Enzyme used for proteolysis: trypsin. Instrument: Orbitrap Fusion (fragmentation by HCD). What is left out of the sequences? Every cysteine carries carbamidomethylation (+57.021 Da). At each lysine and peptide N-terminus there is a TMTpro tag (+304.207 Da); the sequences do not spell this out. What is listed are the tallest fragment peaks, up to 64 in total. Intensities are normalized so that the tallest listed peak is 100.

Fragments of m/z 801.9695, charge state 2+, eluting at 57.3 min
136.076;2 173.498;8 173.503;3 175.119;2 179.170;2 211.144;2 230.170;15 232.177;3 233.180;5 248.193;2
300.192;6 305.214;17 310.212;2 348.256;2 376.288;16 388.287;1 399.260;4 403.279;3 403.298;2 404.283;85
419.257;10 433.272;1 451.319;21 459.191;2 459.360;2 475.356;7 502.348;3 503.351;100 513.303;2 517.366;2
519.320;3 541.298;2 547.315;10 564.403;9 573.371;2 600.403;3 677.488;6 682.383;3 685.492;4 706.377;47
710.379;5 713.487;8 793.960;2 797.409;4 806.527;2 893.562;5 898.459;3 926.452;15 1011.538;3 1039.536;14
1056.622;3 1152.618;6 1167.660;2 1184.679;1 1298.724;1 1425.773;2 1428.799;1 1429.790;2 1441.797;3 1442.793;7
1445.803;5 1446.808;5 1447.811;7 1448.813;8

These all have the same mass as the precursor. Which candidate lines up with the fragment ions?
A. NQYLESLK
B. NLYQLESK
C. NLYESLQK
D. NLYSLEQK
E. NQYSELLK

Candidate E, NQYSELLK.

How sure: 0.99
Peaks accounted for:
451.319: y1
564.403: y2
677.488: y3
806.527: y4
893.562: y5
1056.622: y6
1184.679: y7
419.257: b1
547.315: b2
710.379: b3
797.409: b4
926.452: b5
1039.536: b6
1152.618: b7
1167.660: y7-NH3
519.320: a2
682.383: a3
898.459: a5
1011.538: a6
136.076: imm(Y)
305.214: cleaved tag